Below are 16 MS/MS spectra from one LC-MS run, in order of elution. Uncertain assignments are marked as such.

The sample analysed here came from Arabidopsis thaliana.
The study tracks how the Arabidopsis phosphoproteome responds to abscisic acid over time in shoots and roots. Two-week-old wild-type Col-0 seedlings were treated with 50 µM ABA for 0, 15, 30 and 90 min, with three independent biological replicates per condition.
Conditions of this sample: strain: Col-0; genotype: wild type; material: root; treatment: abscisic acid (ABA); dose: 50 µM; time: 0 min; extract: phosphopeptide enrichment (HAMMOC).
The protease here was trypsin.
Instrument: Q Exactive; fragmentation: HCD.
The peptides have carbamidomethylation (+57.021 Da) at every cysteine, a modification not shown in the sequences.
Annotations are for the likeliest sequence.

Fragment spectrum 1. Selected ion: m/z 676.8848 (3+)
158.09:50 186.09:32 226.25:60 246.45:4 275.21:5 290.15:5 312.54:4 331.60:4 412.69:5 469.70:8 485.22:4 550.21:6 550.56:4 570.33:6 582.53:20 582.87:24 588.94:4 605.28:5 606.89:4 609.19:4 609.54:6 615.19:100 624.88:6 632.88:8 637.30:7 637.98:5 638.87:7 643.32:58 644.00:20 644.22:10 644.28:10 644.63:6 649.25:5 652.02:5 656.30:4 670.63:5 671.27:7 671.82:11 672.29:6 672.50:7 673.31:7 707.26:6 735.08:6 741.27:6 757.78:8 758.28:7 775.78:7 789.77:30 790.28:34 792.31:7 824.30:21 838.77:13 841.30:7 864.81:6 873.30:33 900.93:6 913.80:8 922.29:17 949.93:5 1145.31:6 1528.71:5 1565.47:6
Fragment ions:
- 290.15: y4(2+)
- 469.70: y7(2+)
- 649.25: y10(2+)
- 922.29: y14(2+)
- 615.19: y14(3+)
- 638.87: y15(3+)
- 186.09: b2
- 741.27: y12-H3PO4(2+)
- 873.30: y14-H3PO4(2+)
- 158.09: a2
- 644.22: p-H3PO4(3+)
Plausible peptides: {"NAPS(ph)S(ph)DDEDDEDRM(ox)EK": "70%", "other": "30%"}

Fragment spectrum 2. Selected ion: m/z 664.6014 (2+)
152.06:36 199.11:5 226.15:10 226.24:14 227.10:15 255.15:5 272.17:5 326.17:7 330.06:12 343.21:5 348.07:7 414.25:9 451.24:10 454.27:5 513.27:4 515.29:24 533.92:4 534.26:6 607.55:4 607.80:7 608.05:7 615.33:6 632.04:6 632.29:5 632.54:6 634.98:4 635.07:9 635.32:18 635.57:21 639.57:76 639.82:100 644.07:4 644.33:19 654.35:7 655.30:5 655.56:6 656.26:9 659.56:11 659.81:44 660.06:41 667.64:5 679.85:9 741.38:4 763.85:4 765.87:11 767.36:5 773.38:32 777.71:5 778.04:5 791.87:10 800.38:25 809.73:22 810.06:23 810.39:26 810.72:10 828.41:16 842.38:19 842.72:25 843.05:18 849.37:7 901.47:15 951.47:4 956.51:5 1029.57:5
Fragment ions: nothing assigned
Plausible peptides: no confident match

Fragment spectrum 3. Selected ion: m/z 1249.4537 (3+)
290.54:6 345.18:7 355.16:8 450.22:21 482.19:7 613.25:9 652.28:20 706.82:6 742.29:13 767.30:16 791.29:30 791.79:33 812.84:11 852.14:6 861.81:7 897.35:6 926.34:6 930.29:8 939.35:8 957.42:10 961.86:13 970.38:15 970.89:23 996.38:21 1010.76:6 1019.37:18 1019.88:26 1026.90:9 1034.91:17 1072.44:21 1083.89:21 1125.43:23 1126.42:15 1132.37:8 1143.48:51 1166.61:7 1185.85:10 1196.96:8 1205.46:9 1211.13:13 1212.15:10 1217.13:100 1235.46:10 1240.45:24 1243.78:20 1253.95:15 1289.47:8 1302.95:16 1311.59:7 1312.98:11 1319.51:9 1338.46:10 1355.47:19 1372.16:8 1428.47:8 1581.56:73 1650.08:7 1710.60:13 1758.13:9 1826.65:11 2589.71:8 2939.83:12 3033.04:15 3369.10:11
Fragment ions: nothing assigned
Plausible peptides: no confident match

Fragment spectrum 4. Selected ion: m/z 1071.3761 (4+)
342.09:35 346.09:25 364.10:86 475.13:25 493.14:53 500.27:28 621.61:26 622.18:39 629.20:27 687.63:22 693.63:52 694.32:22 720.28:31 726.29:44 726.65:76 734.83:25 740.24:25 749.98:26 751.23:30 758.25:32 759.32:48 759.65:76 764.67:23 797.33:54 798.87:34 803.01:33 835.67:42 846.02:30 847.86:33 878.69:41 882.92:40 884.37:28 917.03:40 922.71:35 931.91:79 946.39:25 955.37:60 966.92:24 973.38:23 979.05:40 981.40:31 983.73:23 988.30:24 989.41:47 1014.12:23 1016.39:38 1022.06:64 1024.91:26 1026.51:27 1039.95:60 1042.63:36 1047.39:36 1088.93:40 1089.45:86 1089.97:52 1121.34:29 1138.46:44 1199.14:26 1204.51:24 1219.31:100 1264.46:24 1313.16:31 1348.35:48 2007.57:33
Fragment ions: nothing assigned
Plausible peptides: unknown

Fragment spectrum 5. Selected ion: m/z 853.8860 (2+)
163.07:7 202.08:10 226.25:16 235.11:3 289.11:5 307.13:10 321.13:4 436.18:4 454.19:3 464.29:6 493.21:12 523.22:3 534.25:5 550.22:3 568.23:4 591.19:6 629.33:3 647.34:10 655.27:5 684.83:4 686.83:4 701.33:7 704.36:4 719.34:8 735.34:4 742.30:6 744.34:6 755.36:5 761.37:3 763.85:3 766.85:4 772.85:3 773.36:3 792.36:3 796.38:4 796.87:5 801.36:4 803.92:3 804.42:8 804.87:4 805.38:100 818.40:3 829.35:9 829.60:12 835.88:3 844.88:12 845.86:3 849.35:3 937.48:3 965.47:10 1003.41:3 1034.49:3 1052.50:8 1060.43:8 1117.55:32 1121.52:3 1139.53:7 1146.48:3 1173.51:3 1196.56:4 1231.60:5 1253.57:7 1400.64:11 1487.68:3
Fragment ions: nothing assigned
Plausible peptides: not identified

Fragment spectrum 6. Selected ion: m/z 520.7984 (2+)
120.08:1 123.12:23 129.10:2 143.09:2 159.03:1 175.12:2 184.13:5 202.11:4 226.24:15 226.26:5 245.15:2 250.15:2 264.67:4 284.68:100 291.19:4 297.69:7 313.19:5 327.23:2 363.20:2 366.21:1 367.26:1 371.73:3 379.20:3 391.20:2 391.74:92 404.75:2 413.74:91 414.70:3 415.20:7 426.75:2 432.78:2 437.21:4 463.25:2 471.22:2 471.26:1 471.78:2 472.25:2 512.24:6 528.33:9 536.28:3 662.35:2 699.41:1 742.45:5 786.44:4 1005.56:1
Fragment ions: nothing assigned
Plausible peptides: none found

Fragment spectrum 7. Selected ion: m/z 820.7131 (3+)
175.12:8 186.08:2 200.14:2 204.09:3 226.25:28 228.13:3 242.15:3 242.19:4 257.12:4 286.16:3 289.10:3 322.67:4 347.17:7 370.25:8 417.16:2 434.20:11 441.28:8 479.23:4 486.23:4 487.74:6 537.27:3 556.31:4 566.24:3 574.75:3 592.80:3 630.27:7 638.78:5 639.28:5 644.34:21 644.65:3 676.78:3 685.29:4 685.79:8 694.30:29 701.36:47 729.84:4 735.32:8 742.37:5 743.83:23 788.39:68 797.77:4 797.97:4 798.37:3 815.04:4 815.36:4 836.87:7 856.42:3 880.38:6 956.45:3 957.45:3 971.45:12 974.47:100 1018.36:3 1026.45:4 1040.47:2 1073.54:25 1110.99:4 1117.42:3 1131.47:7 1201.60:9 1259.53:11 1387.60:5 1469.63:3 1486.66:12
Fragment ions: nothing assigned
Plausible peptides: no reliable match

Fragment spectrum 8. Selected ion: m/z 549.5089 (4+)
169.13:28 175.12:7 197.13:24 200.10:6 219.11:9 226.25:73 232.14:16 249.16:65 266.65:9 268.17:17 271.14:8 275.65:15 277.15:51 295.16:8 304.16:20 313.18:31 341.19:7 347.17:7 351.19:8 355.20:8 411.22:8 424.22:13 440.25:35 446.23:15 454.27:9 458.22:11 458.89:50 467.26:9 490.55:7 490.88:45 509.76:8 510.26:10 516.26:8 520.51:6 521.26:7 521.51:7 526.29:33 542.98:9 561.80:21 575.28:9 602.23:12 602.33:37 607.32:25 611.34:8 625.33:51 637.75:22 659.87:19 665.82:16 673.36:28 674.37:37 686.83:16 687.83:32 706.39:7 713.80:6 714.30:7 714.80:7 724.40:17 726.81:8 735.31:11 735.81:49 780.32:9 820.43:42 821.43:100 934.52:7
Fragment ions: nothing assigned
Plausible peptides: unknown
Some peaks fit a peptide that may have been co-isolated: YLFAGVVDGR, 2+, precursor 548.79. Ions: y1 175.12, y2 232.14, b2 277.15, y3 347.17, b3 424.22, y4 446.23, y6 602.33, y7 673.36, y8 820.43

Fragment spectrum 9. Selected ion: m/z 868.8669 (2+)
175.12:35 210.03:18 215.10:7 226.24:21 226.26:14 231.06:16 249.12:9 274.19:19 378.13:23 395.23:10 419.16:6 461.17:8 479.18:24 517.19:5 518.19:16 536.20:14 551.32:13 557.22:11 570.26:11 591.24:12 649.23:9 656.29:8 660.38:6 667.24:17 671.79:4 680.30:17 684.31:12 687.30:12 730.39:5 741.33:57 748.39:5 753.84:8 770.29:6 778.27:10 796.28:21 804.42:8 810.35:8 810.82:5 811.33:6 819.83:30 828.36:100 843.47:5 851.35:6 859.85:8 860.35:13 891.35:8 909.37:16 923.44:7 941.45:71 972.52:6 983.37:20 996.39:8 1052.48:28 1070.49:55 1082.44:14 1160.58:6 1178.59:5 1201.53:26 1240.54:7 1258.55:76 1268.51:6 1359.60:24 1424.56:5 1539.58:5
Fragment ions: nothing assigned
Plausible peptides: no confident match

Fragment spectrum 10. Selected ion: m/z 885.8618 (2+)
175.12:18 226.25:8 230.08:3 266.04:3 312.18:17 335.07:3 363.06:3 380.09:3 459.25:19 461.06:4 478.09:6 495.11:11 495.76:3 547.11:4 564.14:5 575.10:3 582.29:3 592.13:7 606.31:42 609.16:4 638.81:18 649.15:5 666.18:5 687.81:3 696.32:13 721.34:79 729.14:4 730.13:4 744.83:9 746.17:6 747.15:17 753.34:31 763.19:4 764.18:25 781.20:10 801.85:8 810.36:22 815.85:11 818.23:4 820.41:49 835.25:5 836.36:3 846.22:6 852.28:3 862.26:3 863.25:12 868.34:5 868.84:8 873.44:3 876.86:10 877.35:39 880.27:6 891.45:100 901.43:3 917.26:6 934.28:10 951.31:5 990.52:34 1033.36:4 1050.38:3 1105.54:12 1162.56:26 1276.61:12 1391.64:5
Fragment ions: nothing assigned
Plausible peptides: unknown

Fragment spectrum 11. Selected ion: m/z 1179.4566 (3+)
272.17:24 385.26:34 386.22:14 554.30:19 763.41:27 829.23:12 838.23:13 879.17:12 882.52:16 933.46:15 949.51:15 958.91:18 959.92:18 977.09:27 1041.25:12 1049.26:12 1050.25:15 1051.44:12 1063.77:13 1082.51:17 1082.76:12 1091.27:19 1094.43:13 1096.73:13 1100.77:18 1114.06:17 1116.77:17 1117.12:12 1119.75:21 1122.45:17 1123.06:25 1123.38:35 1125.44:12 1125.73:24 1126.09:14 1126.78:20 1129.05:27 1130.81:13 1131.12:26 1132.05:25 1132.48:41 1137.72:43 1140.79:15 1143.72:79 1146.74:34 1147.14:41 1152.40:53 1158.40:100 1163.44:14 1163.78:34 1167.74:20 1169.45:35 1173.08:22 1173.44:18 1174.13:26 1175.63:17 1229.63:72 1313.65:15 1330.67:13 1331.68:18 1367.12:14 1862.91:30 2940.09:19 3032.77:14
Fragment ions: nothing assigned
Plausible peptides: no confident match

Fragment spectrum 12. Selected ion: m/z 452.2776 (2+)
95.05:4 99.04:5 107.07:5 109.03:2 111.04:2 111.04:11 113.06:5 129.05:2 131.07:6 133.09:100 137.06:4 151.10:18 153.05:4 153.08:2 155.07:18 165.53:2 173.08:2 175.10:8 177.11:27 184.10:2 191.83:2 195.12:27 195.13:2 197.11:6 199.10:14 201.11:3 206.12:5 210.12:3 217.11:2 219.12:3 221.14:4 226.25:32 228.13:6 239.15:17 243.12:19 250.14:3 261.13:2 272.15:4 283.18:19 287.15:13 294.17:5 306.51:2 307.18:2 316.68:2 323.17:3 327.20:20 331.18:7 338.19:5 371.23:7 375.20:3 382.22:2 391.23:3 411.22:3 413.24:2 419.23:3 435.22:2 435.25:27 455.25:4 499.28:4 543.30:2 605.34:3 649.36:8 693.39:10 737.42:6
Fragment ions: nothing assigned
Plausible peptides: not identified

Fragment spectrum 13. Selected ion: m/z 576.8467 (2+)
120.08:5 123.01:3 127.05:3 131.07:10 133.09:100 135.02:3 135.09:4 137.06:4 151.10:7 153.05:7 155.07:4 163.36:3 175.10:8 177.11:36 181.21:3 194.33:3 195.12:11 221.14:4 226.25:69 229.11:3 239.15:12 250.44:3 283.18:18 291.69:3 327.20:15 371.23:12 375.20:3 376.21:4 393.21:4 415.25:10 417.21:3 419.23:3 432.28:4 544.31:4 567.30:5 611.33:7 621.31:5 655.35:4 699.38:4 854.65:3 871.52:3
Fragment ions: nothing assigned
Plausible peptides: none found

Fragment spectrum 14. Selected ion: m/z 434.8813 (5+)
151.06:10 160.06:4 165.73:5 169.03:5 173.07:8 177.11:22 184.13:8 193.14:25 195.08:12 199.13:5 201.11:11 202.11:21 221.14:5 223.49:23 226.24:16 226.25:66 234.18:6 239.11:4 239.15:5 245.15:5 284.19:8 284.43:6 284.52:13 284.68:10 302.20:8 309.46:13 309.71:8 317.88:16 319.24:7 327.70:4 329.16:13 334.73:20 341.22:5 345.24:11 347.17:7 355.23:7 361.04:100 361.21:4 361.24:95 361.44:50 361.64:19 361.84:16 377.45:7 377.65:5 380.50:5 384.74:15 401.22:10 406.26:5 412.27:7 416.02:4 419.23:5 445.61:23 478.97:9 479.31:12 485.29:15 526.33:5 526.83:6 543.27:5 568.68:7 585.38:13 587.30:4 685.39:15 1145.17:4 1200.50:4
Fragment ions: nothing assigned
Plausible peptides: unknown

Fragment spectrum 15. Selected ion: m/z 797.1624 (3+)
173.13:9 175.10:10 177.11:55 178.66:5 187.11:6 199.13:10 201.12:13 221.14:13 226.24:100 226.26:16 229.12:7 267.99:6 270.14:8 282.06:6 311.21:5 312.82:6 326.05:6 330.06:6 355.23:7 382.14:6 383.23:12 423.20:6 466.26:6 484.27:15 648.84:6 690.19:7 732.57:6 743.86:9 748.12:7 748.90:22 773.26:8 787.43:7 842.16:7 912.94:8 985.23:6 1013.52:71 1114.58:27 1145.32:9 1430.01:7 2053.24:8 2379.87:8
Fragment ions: nothing assigned
Plausible peptides: unassigned

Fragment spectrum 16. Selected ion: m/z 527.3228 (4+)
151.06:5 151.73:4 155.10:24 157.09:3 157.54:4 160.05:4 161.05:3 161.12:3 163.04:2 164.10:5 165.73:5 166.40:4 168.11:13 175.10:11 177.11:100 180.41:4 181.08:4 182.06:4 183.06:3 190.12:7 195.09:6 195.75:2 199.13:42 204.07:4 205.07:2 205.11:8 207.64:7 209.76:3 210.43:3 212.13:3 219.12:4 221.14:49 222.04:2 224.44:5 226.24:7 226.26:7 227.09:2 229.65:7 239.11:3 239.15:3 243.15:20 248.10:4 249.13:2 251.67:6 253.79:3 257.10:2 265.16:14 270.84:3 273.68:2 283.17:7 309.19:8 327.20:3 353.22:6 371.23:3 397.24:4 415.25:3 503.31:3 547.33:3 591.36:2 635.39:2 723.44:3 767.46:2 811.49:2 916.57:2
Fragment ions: nothing assigned
Plausible peptides: no peptide assigned